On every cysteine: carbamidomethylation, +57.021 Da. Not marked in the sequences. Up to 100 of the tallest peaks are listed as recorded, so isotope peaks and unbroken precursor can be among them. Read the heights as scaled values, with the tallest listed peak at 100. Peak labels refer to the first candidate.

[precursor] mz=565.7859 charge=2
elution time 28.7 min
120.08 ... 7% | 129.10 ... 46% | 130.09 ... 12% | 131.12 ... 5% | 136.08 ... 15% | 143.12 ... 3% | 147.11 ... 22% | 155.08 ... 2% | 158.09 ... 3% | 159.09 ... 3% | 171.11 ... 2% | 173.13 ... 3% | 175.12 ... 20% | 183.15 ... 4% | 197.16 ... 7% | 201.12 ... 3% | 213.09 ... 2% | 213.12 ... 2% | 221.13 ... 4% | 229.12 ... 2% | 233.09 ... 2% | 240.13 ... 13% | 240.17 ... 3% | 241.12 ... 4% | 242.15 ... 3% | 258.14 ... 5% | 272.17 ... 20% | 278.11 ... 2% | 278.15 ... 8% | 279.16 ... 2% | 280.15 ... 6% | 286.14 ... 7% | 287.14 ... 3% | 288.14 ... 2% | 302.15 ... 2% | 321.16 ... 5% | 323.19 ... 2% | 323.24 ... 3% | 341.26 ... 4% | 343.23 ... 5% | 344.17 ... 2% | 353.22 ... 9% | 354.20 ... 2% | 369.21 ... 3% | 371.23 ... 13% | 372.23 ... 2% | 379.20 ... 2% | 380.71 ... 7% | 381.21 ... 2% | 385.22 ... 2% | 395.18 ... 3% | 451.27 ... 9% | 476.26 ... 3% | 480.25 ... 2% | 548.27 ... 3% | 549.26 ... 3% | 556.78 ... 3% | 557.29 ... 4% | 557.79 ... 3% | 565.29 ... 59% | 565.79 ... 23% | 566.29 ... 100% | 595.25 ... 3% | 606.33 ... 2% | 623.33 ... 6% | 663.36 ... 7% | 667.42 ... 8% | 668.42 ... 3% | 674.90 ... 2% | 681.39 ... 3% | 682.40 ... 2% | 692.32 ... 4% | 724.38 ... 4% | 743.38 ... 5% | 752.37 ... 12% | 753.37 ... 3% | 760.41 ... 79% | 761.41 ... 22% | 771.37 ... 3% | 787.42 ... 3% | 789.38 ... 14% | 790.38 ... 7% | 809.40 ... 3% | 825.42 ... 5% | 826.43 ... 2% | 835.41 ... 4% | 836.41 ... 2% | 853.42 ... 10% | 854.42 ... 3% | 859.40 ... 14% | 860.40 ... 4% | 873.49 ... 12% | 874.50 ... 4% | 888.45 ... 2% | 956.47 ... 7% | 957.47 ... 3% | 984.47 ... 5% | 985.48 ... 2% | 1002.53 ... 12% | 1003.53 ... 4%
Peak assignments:
y1: 147.11
y2: 278.15
y3: 379.20
b4: 476.26
b5: 623.33
b6: 752.37
b7: 853.42
b8: 984.47
y1-H2O: 129.10
y1-NH3: 130.09
y8-H2O: 956.47
b7-H2O: 835.41
a6: 724.38
a7: 825.42
prec-H2O++: 556.78
prec++: 565.79
imm F: 120.08
imm Y: 136.08
y2 isotope: 279.16
b6 isotope: 753.37
a7 isotope: 826.43
b7-H2O isotope: 836.41
b7 isotope: 854.42
y8-H2O isotope: 957.47
b8 isotope: 985.48
Sequence: RGYVFETMK
Match confidence: 0.99
PTMs: none
Calculated mass: 1129.5590 Da
Error: -1.6 ppm
Intensity explained: 26%
Backbone bonds with an ion: 5 of 8
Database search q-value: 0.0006
Measured neutral mass: 1129.557 Da
Looks chimeric with: KEIPGFIGNR, charge 2, m/z 565.82; its peaks: y1 175.12, b2 258.14, b3 371.23, y6 663.36, y7 760.41, y8 873.49, y9 1002.53

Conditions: Recorded for this sample: organism: Metallosphaera javensis; material: whole cells; treatment: none (host monoculture). Digested with trypsin. Note that the data were acquired on Orbitrap Exploris 480 with HCD fragmentation.